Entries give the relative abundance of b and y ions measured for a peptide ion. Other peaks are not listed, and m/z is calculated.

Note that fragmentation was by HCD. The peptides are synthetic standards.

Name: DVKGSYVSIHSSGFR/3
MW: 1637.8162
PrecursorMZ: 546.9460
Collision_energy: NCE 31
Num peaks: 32
175.119 8 y(1)
215.103 8 b(2)
244.129 1 b(5)++
322.187 1 y(2)
345.670 51 y(6)++
379.209 5 y(3)
400.219 3 b(4)
402.212 5 y(7)++
418.711 1 b(8)++
445.728 15 y(8)++
466.241 21 y(4)
487.251 3 b(5)
495.262 10 y(9)++
543.783 5 b(10)++
553.273 85 y(5)
576.793 10 y(10)++
587.299 3 b(11)++
620.309 15 y(11)++
630.815 3 b(12)++
648.820 100 y(12)++
650.314 11 b(6)
659.325 1 b(13)++
690.332 68 y(6)
712.868 67 y(13)++
749.383 6 b(7)
762.402 2 y(14)++
803.416 15 y(7)
836.415 7 b(8)
890.448 38 y(8)
949.499 6 b(9)
989.516 9 y(9)
1296.633 2 y(12)

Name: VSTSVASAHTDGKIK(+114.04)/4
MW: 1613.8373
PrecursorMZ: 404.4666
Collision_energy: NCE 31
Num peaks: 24
131.081 4 y(1)++
187.108 46 b(2)
251.671 5 y(3)++
261.156 45 y(1)
374.240 26 y(2)
375.187 4 b(4)
414.226 4 y(11)+++
452.237 2 b(14)+++
456.749 40 y(7)++
474.256 3 b(5)
492.267 11 y(8)++
502.335 8 y(3)
535.783 33 y(9)++
559.356 18 y(4)
571.302 100 y(10)++
620.836 29 y(11)++
664.352 43 y(12)++
674.383 19 y(5)
714.876 3 y(13)++
775.431 42 y(6)
912.490 17 y(7)
983.527 6 y(8)
1070.559 5 y(9)
1141.596 4 y(10)

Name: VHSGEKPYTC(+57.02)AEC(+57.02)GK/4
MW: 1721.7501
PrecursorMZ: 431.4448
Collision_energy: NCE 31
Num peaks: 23
147.113 31 y(1)
182.586 4 y(3)++
204.134 51 y(2)
237.135 99 b(2)
282.626 3 y(5)++
324.167 14 b(3)
333.835 8 b(9)+++
362.641 5 y(6)++
364.165 100 y(3)
368.193 5 b(7)++
381.188 5 b(4)
449.725 32 b(8)++
493.208 68 y(4)
500.248 27 b(9)++
510.231 20 b(5)
564.245 54 y(5)
580.264 14 b(10)++
607.271 7 y(10)++
615.782 4 b(11)++
638.326 11 b(6)
680.304 3 b(12)++
724.275 12 y(6)
898.442 3 b(8)

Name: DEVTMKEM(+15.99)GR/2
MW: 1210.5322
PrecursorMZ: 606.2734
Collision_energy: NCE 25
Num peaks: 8
245.077 100 b(2)
434.704 67 y(7)++
484.239 100 y(8)++
508.218 33 y(4)
548.760 67 y(9)++
636.313 33 y(5)
767.354 33 y(6)
868.402 67 y(7)

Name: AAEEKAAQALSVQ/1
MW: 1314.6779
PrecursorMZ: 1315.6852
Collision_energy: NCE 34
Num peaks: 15
143.081 23 b(2)
147.076 9 y(1)
246.145 3 y(2)
272.124 33 b(3)
401.167 42 b(4)
446.261 4 y(4)
529.262 35 b(5)
600.299 100 b(6)
671.336 58 b(7)
799.394 33 b(8)
870.432 32 b(9)
915.526 6 y(9)
983.516 17 b(10)
1070.548 7 b(11)
1169.616 6 b(12)

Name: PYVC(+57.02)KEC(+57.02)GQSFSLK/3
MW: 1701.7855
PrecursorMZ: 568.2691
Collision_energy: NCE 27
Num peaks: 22
147.113 13 y(1)
260.197 5 y(2)
261.123 29 b(2)
347.229 5 y(3)
360.192 6 b(3)
389.184 2 b(6)++
469.199 2 b(7)++
494.297 2 y(4)
520.222 4 b(4)
581.329 9 y(5)
592.292 10 y(10)++
605.255 2 b(10)++
672.308 54 y(11)++
678.789 1 b(11)++
709.388 1 y(6)
721.842 100 y(12)++
766.409 10 y(7)
803.374 89 y(13)++
926.440 11 y(8)
1055.483 14 y(9)
1183.578 6 y(10)
1343.608 2 y(11)

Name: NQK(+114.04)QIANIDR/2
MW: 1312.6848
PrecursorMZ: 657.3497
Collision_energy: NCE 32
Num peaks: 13
175.119 35 y(1)
243.109 28 b(2)
290.146 20 y(2)
403.230 11 y(3)
485.247 25 b(3)
517.273 28 y(4)
536.299 17 y(8)++
588.310 82 y(5)
600.328 16 y(9)++
613.305 5 b(4)
701.394 75 y(6)
829.453 100 y(7)
1071.591 68 y(8)

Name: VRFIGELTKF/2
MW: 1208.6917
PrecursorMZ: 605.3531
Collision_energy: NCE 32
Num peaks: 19
166.086 9 y(1)
256.177 5 b(2)
294.181 44 y(2)
351.700 3 b(6)++
395.229 10 y(3)
403.245 3 b(3)
408.242 1 b(7)++
458.766 8 b(8)++
508.313 4 y(4)
516.329 9 b(4)
522.814 4 b(9)++
573.351 7 b(5)
694.377 3 y(6)
702.393 100 b(6)
807.461 1 y(7)
815.477 73 b(7)
916.525 92 b(8)
954.529 3 y(8)
1044.620 8 b(9)

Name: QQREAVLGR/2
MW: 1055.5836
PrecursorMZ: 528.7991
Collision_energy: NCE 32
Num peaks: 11
175.119 100 y(1)
232.140 46 y(2)
257.124 12 b(2)
345.224 41 y(3)
400.741 24 y(7)++
444.293 36 y(4)
515.330 67 y(5)
644.373 52 y(6)
712.374 64 b(6)
825.458 37 b(7)
882.479 57 b(8)

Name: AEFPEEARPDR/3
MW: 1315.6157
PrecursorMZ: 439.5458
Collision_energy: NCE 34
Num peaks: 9
175.119 20 y(1)
201.087 23 b(2)
307.672 13 y(5)++
372.193 9 y(6)++
387.199 6 y(3)
436.715 12 y(7)++
485.241 100 y(8)++
558.775 63 y(9)++
623.297 6 y(10)++